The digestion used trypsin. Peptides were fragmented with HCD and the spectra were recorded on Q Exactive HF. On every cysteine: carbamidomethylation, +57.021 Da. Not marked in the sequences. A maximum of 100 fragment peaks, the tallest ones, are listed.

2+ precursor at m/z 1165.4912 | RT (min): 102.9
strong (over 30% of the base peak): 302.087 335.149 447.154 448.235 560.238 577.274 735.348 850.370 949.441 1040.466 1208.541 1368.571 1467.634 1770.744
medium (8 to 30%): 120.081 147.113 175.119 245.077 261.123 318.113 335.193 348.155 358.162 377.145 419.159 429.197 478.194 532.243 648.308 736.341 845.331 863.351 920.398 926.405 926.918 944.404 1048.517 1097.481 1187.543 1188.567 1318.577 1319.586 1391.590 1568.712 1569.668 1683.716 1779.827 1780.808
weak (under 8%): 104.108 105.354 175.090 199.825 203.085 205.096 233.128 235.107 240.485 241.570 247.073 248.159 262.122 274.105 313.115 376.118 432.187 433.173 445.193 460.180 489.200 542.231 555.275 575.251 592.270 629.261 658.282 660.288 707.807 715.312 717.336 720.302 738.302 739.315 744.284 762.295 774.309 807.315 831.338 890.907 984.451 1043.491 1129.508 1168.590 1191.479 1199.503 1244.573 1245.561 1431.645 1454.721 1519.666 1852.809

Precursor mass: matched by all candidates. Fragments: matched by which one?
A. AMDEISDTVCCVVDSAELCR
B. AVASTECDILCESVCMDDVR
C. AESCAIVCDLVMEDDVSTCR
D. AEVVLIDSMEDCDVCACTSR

A.

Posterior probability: 0.99
Marked peaks:
a2 175.090
y1 175.119
b2 203.085
int. DE 245.077
int. MD 247.073
int. DSA 274.105
b3 318.113
y2 335.149
int. DEI 358.162
int. MDE 376.118
a4 419.159
int. DEIS 445.193
b4 447.154
y3 448.235
int. MDEI 489.200
a5 532.243
b5-H2O 542.231
b5 560.238
y4 577.274
b6-H2O 629.261
y5 648.308
y6-H2O 717.336
y6 735.348
b7-H2O 744.284
b7 762.295
b8-H2O 845.331
y7 850.370
b8 863.351
b9-H2O 944.404
y8 949.441
y9 1048.517
y10 1208.541
y11 1368.571
y12 1467.634
y13 1568.712
y14 1683.716
y15 1770.744